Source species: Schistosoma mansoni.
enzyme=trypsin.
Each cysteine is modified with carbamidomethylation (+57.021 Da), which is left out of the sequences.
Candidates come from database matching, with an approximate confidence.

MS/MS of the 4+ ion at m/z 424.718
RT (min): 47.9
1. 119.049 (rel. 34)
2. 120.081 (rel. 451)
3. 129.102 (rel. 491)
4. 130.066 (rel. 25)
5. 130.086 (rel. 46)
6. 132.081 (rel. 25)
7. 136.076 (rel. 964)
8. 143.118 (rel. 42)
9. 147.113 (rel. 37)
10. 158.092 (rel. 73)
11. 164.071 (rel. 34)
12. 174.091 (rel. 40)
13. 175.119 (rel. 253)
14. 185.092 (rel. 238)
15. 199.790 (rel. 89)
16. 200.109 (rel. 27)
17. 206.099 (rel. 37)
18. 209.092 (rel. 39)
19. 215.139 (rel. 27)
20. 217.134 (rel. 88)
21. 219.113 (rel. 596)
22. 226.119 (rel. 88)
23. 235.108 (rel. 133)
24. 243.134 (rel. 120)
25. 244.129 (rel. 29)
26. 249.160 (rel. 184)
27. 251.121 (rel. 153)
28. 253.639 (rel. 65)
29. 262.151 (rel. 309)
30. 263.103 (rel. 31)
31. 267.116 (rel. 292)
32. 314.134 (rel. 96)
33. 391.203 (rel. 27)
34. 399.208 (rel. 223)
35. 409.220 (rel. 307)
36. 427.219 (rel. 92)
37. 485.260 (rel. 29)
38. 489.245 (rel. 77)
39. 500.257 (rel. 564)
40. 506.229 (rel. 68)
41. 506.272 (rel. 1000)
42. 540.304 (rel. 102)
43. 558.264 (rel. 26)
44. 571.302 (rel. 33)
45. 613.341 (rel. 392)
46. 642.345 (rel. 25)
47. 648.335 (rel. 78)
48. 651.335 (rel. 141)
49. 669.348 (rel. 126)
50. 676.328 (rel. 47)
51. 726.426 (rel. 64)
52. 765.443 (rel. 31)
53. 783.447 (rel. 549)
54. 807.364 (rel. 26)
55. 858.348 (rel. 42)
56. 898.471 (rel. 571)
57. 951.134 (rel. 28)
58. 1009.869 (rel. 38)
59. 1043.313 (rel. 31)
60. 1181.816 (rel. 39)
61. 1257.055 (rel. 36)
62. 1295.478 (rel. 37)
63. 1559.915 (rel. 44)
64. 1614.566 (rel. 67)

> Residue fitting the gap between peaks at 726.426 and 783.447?
The separation is 57.021, consistent with glycine (G) at residue mass 57.021.

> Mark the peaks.
- y1 +R, 175.119
- y2 +S, 262.151
- y3 +H, 399.208
- y3^2, 200.109
- y4 +T, 500.257
- y5 +L, 613.341
- y6 +L, 726.426
- y7 +G, 783.447
- y8 +D, 898.471
- y10^2 +DK, 571.302
- y1-NH3, 158.092
- y7-H2O, 765.443
- a2, 249.160
- internal LT, 215.139
- internal FD-CO, 235.108
- internal DK, 244.129
- internal FD, 263.103
- immonium F, 120.081
- immonium Y, 136.076

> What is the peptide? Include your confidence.
IYMFDKDGLLTHSR - 99%

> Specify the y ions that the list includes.
y1, y2, y3, y4, y5, y6, y7, y8 and y10.

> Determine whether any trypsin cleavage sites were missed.
1 missed, following K6.

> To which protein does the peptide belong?
Malic enzyme (A0A3Q0KLC0), residues 360 to 373; the same sequence is also encoded elsewhere (other genes: 1).

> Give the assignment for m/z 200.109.
At m/z 200.109 the ion is y3^2, which denotes the last 3 residues (HSR), charge 2+.